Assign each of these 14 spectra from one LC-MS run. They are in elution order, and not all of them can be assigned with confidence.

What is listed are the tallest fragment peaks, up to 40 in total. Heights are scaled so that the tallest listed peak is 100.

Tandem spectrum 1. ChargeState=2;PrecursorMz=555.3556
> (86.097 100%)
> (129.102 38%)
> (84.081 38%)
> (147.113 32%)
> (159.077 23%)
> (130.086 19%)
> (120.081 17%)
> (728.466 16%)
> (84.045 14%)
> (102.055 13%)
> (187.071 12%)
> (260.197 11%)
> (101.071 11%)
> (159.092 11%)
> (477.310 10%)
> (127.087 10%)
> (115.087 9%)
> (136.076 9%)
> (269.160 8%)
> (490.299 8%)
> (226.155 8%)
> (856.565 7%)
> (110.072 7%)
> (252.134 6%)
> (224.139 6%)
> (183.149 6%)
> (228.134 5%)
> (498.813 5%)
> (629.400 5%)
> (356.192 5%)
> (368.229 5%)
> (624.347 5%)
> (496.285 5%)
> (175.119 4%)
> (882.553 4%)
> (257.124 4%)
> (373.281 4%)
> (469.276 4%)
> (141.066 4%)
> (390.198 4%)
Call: (+43.01)-IPKVQQLLK (70%) or IPK(+43.01)VQQLLK (20%)
These differ only in where the modification sits.
Assignments under the best match:
> (86.097 100%) imm. L/I
> (129.102 38%) a1
> (84.081 38%) imm. K-NH3
> (147.113 32%) y1
> (159.077 23%) ?
> (130.086 19%) y1-NH3
> (120.081 17%) ?
> (728.466 16%) y6
> (84.045 14%) imm. Q-NH3
> (102.055 13%) ?
> (187.071 12%) ?
> (260.197 11%) y2
> (101.071 11%) imm. Q
> (159.092 11%) ?
> (477.310 10%) y8++
> (127.087 10%) ?
> (115.087 9%) ?
> (136.076 9%) ?
> (269.160 8%) ?
> (490.299 8%) ?
> (226.155 8%) a2
> (856.565 7%) y7
> (110.072 7%) ?
> (252.134 6%) ?
> (224.139 6%) ?
> (183.149 6%) ?
> (228.134 5%) int VQ
> (498.813 5%) ?
> (629.400 5%) y5
> (356.192 5%) int VQQ
> (368.229 5%) ?
> (624.347 5%) ?
> (496.285 5%) ?
> (175.119 4%) ?
> (882.553 4%) ?
> (257.124 4%) int QQ
> (373.281 4%) y3
> (469.276 4%) int VQQL
> (141.066 4%) ?
> (390.198 4%) ?

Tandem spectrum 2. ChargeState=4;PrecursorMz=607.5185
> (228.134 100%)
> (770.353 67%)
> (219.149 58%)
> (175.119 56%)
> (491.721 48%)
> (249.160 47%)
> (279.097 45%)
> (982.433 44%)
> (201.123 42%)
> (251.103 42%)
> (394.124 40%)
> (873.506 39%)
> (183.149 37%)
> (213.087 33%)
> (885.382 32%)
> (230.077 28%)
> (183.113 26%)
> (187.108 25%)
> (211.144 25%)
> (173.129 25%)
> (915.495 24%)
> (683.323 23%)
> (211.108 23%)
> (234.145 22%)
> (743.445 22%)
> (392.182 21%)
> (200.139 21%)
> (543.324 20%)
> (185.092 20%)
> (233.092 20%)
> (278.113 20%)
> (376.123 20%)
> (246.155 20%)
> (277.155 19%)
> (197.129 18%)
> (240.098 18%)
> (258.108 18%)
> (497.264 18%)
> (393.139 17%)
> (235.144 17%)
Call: IYDYDVYNDLGNPDSGENHAR (90%)
Molecular formula: C104H147N29O39
Intensity explained: 36%
Assignments:
> (228.134 100%) ?
> (770.353 67%) y7
> (219.149 58%) ?
> (175.119 56%) y1
> (491.721 48%) y9++
> (249.160 47%) a2
> (279.097 45%) ?
> (982.433 44%) y9
> (201.123 42%) ?
> (251.103 42%) ?
> (394.124 40%) int DYD
> (873.506 39%) ?
> (183.149 37%) ?
> (213.087 33%) ?
> (885.382 32%) y8
> (230.077 28%) ?
> (183.113 26%) ?
> (187.108 25%) ?
> (211.144 25%) ?
> (173.129 25%) ?
> (915.495 24%) ?
> (683.323 23%) y6
> (211.108 23%) ?
> (234.145 22%) ?
> (743.445 22%) ?
> (392.182 21%) b3
> (200.139 21%) ?
> (543.324 20%) ?
> (185.092 20%) ?
> (233.092 20%) ?
> (278.113 20%) ?
> (376.123 20%) ?
> (246.155 20%) y2
> (277.155 19%) b2
> (197.129 18%) ?
> (240.098 18%) ?
> (258.108 18%) ?
> (497.264 18%) y4
> (393.139 17%) int YND
> (235.144 17%) ?

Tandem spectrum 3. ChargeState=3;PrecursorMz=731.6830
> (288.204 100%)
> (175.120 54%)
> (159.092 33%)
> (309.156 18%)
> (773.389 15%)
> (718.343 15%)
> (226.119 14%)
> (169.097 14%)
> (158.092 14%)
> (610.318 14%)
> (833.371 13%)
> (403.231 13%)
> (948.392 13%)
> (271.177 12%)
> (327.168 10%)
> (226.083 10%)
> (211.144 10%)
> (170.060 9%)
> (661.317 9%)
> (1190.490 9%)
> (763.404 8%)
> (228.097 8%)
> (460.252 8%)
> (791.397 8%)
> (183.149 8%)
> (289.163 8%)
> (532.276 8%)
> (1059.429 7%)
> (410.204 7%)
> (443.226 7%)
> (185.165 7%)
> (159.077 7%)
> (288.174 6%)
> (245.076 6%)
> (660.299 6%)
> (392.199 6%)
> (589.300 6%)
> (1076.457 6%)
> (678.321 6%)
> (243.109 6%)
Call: IPAGTTSYLVNQDDEED(+57.02)LR (15%) or IPAGTTSYLVNQDDE(+57.02)EDLR (15%) or LPAGTTSYLVNQDDE(+57.02)EDLR (15%) or IPAGTTSYLVNQDD(+57.02)EEDLR (10%) or something else (45%)
Assignments under the best match:
> (288.204 100%) y2
> (175.120 54%) y1
> (159.092 33%) ?
> (309.156 18%) ?
> (773.389 15%) b8-H2O
> (718.343 15%) y5
> (226.119 14%) int PAG
> (169.097 14%) int PA
> (158.092 14%) y1-NH3
> (610.318 14%) b7-H2O
> (833.371 13%) y6
> (403.231 13%) ?
> (948.392 13%) y7
> (271.177 12%) y2-NH3
> (327.168 10%) int PAGT
> (226.083 10%) ?
> (211.144 10%) b2
> (170.060 9%) ?
> (661.317 9%) ?
> (1190.490 9%) y9
> (763.404 8%) a8
> (228.097 8%) ?
> (460.252 8%) y3
> (791.397 8%) b8
> (183.149 8%) a2
> (289.163 8%) ?
> (532.276 8%) ?
> (1059.429 7%) y8-NH3
> (410.204 7%) ?
> (443.226 7%) y3-NH3
> (185.165 7%) ?
> (159.077 7%) int GT
> (288.174 6%) ?
> (245.076 6%) int DE
> (660.299 6%) ?
> (392.199 6%) ?
> (589.300 6%) y4
> (1076.457 6%) y8
> (678.321 6%) ?
> (243.109 6%) int NQ

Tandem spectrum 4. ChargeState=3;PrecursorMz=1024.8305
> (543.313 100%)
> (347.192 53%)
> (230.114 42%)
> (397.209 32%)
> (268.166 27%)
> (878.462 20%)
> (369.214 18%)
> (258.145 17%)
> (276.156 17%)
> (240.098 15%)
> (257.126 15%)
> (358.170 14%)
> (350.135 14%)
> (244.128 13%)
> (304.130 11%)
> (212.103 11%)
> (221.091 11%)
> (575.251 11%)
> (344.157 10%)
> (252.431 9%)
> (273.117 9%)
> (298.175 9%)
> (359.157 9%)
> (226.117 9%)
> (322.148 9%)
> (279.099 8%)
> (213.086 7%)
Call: TQQGYEATRDTVSNAARTAAEYATPAAEK via the M+1 peak (60%) or something else (40%)
Assignments:
> (543.313 100%) ?
> (347.192 53%) y3
> (230.114 42%) b2
> (397.209 32%) ?
> (268.166 27%) ?
> (878.462 20%) ?
> (369.214 18%) ?
> (258.145 17%) y5++
> (276.156 17%) y2
> (240.098 15%) ?
> (257.126 15%) int NAA
> (358.170 14%) b3
> (350.135 14%) int GYE
> (244.128 13%) int TAA
> (304.130 11%) ?
> (212.103 11%) b2-H2O
> (221.091 11%) ?
> (575.251 11%) ?
> (344.157 10%) int SNAA
> (252.431 9%) ?
> (273.117 9%) int SNA
> (298.175 9%) ?
> (359.157 9%) ?
> (226.117 9%) ?
> (322.148 9%) ?
> (279.099 8%) ?
> (213.086 7%) b2-NH3

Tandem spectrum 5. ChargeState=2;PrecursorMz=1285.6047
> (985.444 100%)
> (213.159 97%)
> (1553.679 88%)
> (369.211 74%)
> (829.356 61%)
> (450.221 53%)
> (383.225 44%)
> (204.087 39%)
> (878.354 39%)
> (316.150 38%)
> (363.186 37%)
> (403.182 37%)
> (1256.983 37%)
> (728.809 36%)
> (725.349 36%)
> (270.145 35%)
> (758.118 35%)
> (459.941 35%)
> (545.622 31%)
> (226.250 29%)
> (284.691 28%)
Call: LVSSIDSDSIPGLEGN(+0.98)GVSYESSEK (90%)
Molecular formula: C108H172N26O46
Intensity explained: 58%
Assignments:
> (985.444 100%) y9
> (213.159 97%) b2
> (1553.679 88%) y15
> (369.211 74%) b4-H2O
> (829.356 61%) y7
> (450.221 53%) y4
> (383.225 44%) ?
> (204.087 39%) ?
> (878.354 39%) ?
> (316.150 38%) int SID
> (363.186 37%) y3
> (403.182 37%) int SSID
> (1256.983 37%) ?
> (728.809 36%) ?
> (725.349 36%) ?
> (270.145 35%) ?
> (758.118 35%) ?
> (459.941 35%) ?
> (545.622 31%) ?
> (226.250 29%) ?
> (284.691 28%) ?

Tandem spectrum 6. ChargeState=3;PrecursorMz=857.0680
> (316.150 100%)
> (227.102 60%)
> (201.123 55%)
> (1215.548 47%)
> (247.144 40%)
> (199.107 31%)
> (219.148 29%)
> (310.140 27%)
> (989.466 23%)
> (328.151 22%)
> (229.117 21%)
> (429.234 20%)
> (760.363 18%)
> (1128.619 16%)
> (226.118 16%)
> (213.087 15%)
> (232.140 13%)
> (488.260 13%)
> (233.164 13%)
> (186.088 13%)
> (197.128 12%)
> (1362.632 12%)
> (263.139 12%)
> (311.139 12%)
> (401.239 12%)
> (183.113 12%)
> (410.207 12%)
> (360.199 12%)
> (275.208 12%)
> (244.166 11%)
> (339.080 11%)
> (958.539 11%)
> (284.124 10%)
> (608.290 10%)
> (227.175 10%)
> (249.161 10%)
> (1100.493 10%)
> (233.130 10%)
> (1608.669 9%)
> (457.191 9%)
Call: VFYLGGNPETEFPETQEE(+14.02)QQGR (20%) or VFYLGGNPETEFPETQE(+14.02)EQQGR (20%) or something else (60%)
These differ only in where the modification sits.
Assignments under the best match:
> (316.150 100%) ?
> (227.102 60%) ?
> (201.123 55%) ?
> (1215.548 47%) y10
> (247.144 40%) b2
> (199.107 31%) ?
> (219.148 29%) a2
> (310.140 27%) int PET-H2O
> (989.466 23%) y8
> (328.151 22%) int PET
> (229.117 21%) ?
> (429.234 20%) ?
> (760.363 18%) y6
> (1128.619 16%) ?
> (226.118 16%) ?
> (213.087 15%) ?
> (232.140 13%) y2
> (488.260 13%) y4
> (233.164 13%) ?
> (186.088 13%) ?
> (197.128 12%) ?
> (1362.632 12%) y11
> (263.139 12%) ?
> (311.139 12%) ?
> (401.239 12%) ?
> (183.113 12%) ?
> (410.207 12%) b3
> (360.199 12%) y3
> (275.208 12%) ?
> (244.166 11%) ?
> (339.080 11%) ?
> (958.539 11%) ?
> (284.124 10%) ?
> (608.290 10%) y10++
> (227.175 10%) ?
> (249.161 10%) ?
> (1100.493 10%) y9-H2O
> (233.130 10%) ?
> (1608.669 9%) ?
> (457.191 9%) int PETE

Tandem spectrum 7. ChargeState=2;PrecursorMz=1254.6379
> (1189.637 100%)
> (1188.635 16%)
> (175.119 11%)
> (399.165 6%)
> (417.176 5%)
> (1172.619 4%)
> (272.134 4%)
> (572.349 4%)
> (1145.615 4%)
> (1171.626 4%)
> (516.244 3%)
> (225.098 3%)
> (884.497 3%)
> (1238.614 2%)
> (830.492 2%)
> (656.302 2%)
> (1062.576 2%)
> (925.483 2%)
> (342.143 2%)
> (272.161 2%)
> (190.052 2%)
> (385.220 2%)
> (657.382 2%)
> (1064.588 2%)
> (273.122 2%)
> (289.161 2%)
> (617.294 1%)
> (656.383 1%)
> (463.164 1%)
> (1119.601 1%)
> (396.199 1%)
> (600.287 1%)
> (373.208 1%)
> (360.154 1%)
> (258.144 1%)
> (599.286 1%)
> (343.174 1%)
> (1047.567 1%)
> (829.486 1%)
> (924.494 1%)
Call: no confident match

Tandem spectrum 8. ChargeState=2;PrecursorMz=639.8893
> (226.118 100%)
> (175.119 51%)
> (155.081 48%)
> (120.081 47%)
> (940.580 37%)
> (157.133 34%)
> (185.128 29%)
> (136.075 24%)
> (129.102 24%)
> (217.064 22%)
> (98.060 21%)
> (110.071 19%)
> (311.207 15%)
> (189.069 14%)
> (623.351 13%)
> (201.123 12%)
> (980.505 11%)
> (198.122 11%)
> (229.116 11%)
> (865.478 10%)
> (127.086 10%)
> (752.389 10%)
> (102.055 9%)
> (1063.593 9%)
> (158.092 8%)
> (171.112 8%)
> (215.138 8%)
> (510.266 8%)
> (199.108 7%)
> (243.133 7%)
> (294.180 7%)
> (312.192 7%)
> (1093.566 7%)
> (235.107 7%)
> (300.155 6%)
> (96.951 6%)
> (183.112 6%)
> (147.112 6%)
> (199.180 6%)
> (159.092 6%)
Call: PGALPTILLLDR (40%) or something else (60%)
Assignments:
> (226.118 100%) b3
> (175.119 51%) y1
> (155.081 48%) b2
> (120.081 47%) ?
> (940.580 37%) y8
> (157.133 34%) ?
> (185.128 29%) ?
> (136.075 24%) ?
> (129.102 24%) ?
> (217.064 22%) ?
> (98.060 21%) ?
> (110.071 19%) ?
> (311.207 15%) ?
> (189.069 14%) ?
> (623.351 13%) ?
> (201.123 12%) ?
> (980.505 11%) ?
> (198.122 11%) a3
> (229.116 11%) ?
> (865.478 10%) ?
> (127.086 10%) a2
> (752.389 10%) ?
> (102.055 9%) ?
> (1063.593 9%) ?
> (158.092 8%) y1-NH3
> (171.112 8%) ?
> (215.138 8%) ?
> (510.266 8%) ?
> (199.108 7%) ?
> (243.133 7%) ?
> (294.180 7%) int LPT-H2O
> (312.192 7%) int LPT
> (1093.566 7%) ?
> (235.107 7%) ?
> (300.155 6%) ?
> (96.951 6%) ?
> (183.112 6%) ?
> (147.112 6%) ?
> (199.180 6%) ?
> (159.092 6%) ?

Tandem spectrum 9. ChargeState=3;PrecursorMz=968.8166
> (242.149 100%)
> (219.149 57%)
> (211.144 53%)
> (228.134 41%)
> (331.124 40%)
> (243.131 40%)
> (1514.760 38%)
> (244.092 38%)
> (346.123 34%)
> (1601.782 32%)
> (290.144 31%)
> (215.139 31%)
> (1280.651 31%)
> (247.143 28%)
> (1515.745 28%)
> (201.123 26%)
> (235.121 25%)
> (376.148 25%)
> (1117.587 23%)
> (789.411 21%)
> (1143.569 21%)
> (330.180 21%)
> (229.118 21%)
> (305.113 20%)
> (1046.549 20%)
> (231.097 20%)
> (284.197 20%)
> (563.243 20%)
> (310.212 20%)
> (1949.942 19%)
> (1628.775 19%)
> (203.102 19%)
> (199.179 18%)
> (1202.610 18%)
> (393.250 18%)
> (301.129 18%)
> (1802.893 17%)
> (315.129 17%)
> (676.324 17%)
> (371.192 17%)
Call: not identified

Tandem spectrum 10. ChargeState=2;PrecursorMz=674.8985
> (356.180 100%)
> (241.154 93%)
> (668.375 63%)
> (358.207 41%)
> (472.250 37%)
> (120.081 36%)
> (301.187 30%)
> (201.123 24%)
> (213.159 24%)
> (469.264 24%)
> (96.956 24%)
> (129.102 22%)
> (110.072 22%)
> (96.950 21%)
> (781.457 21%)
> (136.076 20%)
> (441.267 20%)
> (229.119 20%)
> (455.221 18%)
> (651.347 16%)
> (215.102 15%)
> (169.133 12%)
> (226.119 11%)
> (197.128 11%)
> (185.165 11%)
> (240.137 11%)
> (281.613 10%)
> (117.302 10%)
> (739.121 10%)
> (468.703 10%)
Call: (+27.99)-LVDLVIPVNGPGK (85%) or something else (15%)
Molecular formula: C62H105N15O18
Intensity explained: 75%
Assignments:
> (356.180 100%) b3
> (241.154 93%) b2
> (668.375 63%) y7
> (358.207 41%) y4
> (472.250 37%) y5
> (120.081 36%) ?
> (301.187 30%) y3
> (201.123 24%) int DL-CO
> (213.159 24%) a2
> (469.264 24%) b4
> (96.956 24%) ?
> (129.102 22%) y1-H2O
> (110.072 22%) ?
> (96.950 21%) ?
> (781.457 21%) y8
> (136.076 20%) ?
> (441.267 20%) a4
> (229.119 20%) int DL
> (455.221 18%) y5-NH3
> (651.347 16%) y7-NH3
> (215.102 15%) int VD
> (169.133 12%) int PV-CO
> (226.119 11%) ?
> (197.128 11%) int PV
> (185.165 11%) ?
> (240.137 11%) ?
> (281.613 10%) ?
> (117.302 10%) ?
> (739.121 10%) ?
> (468.703 10%) ?

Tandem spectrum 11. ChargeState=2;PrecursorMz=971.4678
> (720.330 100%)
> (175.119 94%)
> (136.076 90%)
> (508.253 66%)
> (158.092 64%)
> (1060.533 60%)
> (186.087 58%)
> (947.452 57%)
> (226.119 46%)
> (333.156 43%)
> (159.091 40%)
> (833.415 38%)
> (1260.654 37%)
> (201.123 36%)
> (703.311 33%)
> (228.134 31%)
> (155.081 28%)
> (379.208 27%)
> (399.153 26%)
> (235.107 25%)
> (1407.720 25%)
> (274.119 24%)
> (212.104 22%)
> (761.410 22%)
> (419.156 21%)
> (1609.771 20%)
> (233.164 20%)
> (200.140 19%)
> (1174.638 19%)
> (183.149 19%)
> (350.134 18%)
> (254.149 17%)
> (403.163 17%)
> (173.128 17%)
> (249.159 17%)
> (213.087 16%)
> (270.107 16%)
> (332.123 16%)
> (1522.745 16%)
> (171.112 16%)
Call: NAFSDFSLLNLPDE(+57.02)FR (50%) or something else (50%)
Assignments:
> (720.330 100%) y5
> (175.119 94%) y1
> (136.076 90%) ?
> (508.253 66%) y3
> (158.092 64%) a2
> (1060.533 60%) y8
> (186.087 58%) b2
> (947.452 57%) y7
> (226.119 46%) ?
> (333.156 43%) b3
> (159.091 40%) ?
> (833.415 38%) y6
> (1260.654 37%) y10
> (201.123 36%) int SL
> (703.311 33%) y5-NH3
> (228.134 31%) int LN
> (155.081 28%) ?
> (379.208 27%) ?
> (399.153 26%) ?
> (235.107 25%) int FS
> (1407.720 25%) y11
> (274.119 24%) ?
> (212.104 22%) ?
> (761.410 22%) ?
> (419.156 21%) ?
> (1609.771 20%) y13
> (233.164 20%) ?
> (200.140 19%) int LN-CO
> (1174.638 19%) ?
> (183.149 19%) ?
> (350.134 18%) int FSD
> (254.149 17%) ?
> (403.163 17%) b4-NH3
> (173.128 17%) int SL-CO
> (249.159 17%) ?
> (213.087 16%) int PD
> (270.107 16%) ?
> (332.123 16%) int FSD-H2O
> (1522.745 16%) y12
> (171.112 16%) ?

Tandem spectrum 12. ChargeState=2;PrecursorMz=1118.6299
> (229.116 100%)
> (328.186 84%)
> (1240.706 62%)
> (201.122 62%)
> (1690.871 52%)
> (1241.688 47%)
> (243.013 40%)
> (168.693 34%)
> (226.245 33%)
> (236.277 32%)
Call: DLVLSNGALIPLLSQLNEQAK (60%) or something else (40%)
Assignments:
> (229.116 100%) b2
> (328.186 84%) b3
> (1240.706 62%) y11
> (201.122 62%) a2
> (1690.871 52%) ?
> (1241.688 47%) ?
> (243.013 40%) ?
> (168.693 34%) ?
> (226.245 33%) ?
> (236.277 32%) ?

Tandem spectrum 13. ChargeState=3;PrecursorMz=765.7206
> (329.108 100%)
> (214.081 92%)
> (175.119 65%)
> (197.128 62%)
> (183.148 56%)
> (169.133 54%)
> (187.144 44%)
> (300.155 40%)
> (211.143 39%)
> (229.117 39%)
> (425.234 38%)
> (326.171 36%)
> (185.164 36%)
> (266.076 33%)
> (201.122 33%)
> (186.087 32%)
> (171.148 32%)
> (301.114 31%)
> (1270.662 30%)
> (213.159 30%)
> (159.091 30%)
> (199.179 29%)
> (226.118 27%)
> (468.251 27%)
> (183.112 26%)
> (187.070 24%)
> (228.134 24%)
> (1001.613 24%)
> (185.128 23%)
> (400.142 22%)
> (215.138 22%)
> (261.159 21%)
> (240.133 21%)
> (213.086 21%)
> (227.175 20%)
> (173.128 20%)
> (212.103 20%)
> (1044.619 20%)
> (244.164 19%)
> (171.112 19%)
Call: (+27.99)-GQDAGGVLDAIGETIAEIAHTTK (40%) or something else (60%)
Assignments:
> (329.108 100%) b3
> (214.081 92%) b2
> (175.119 65%) ?
> (197.128 62%) ?
> (183.148 56%) ?
> (169.133 54%) ?
> (187.144 44%) ?
> (300.155 40%) int LDA
> (211.143 39%) ?
> (229.117 39%) ?
> (425.234 38%) ?
> (326.171 36%) ?
> (185.164 36%) ?
> (266.076 33%) ?
> (201.122 33%) ?
> (186.087 32%) a2
> (171.148 32%) ?
> (301.114 31%) a3
> (1270.662 30%) y12
> (213.159 30%) ?
> (159.091 30%) ?
> (199.179 29%) ?
> (226.118 27%) ?
> (468.251 27%) y4-H2O
> (183.112 26%) ?
> (187.070 24%) ?
> (228.134 24%) ?
> (1001.613 24%) ?
> (185.128 23%) ?
> (400.142 22%) b4
> (215.138 22%) ?
> (261.159 21%) ?
> (240.133 21%) ?
> (213.086 21%) ?
> (227.175 20%) ?
> (173.128 20%) ?
> (212.103 20%) ?
> (1044.619 20%) ?
> (244.164 19%) ?
> (171.112 19%) ?

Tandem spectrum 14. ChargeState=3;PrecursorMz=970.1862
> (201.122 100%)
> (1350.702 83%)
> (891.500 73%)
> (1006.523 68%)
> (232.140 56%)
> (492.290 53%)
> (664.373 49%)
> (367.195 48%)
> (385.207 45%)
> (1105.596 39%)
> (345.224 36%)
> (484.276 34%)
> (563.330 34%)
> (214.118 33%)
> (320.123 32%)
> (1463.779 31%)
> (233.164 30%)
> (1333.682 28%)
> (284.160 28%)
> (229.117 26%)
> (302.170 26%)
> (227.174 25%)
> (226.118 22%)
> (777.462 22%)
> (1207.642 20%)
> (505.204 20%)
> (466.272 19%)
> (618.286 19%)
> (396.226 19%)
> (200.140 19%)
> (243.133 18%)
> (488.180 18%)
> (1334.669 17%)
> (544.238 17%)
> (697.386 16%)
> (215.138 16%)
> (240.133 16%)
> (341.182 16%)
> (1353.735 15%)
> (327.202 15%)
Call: SLTTVGGVIGQGFDILGSTVDNLTAFLGR (90%)
Molecular formula: C129H210N34O42
Intensity explained: 74%
Assignments:
> (201.122 100%) b2
> (1350.702 83%) y13
> (891.500 73%) y8
> (1006.523 68%) y9
> (232.140 56%) y2
> (492.290 53%) y4
> (664.373 49%) y6
> (367.195 48%) ?
> (385.207 45%) b4-H2O
> (1105.596 39%) y10
> (345.224 36%) y3
> (484.276 34%) b5-H2O
> (563.330 34%) y5
> (214.118 33%) int VGG
> (320.123 32%) int GFD
> (1463.779 31%) y14
> (233.164 30%) ?
> (1333.682 28%) y13-NH3
> (284.160 28%) b3-H2O
> (229.117 26%) int DI
> (302.170 26%) b3
> (227.174 25%) int IL
> (226.118 22%) ?
> (777.462 22%) y7
> (1207.642 20%) ?
> (505.204 20%) ?
> (466.272 19%) ?
> (618.286 19%) ?
> (396.226 19%) ?
> (200.140 19%) ?
> (243.133 18%) ?
> (488.180 18%) ?
> (1334.669 17%) ?
> (544.238 17%) ?
> (697.386 16%) b8-H2O
> (215.138 16%) int LT
> (240.133 16%) ?
> (341.182 16%) ?
> (1353.735 15%) ?
> (327.202 15%) int GGVI

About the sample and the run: The digesting enzyme was trypsin. The fragmentation method was HCD.